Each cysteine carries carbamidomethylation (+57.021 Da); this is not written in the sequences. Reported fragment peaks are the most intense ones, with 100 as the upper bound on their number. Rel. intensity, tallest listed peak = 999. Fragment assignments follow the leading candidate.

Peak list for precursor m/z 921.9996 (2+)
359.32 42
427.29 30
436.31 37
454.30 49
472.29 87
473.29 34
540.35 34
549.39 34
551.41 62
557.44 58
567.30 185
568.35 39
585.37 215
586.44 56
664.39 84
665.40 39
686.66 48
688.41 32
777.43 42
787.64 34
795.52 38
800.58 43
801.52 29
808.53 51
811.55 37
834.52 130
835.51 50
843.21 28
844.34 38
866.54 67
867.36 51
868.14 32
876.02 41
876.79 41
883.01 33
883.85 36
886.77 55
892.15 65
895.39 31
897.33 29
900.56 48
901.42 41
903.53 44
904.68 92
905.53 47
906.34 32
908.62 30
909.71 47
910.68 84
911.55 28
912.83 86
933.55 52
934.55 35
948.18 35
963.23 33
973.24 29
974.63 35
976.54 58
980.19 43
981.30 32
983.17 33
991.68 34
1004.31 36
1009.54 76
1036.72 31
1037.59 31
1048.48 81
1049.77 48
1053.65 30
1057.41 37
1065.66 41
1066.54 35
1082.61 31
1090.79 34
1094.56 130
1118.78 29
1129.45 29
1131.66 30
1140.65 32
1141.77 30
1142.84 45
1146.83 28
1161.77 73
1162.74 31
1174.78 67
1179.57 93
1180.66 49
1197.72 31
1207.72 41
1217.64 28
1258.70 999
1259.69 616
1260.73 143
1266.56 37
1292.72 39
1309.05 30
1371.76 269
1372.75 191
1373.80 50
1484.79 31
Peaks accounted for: [(436.31, "y3 +NFR"), (551.41, "y4 +D"), (834.52, "y7 +GIL"), (933.55, "y8 +V"), (1048.48, "y9 +D"), (1258.70, "y11 +PL"), (1371.76, "y12 +L"), (359.32, "b4"), (472.29, "b5 +I"), (585.37, "b6 +L"), (795.52, "b8 +PL"), (910.68, "b9 +D"), (1009.54, "b10 +V"), (1179.57, "b12 +GI"), (1292.72, "b13 +L"), (454.30, "b5-H2O"), (567.30, "b6-H2O"), (991.68, "b10-H2O"), (557.44, "a6"), (664.39, "y5 or b7-H2O"), (912.83, "precursor-H2O++"), (473.29, "b5 iso1"), (568.35, "b6-H2O iso1"), (586.44, "b6 iso1"), (835.51, "y7 iso1"), (911.55, "b9 iso1"), (934.55, "y8 iso1"), (1180.66, "b12 iso1"), (1259.69, "y11 iso1"), (1372.75, "y12 iso1")]
Proposed peptides: {"TGEAILPLDVGILDNFR": 0.99}
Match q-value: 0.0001; Order not shown by the fragments: T1-A4, P7-L8, G11-I12, N15-R17

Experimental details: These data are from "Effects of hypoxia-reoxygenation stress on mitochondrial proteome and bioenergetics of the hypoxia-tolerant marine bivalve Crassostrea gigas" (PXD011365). The sample was obtained from Magallana gigas. Conditions of this sample: material: gill mitochondria; extract: phosphoprotein-enriched mitochondrial proteins. The digest was prepared with trypsin. Fragmentation used: CID. Low-resolution MS/MS; allow 0.5 m/z on fragment masses.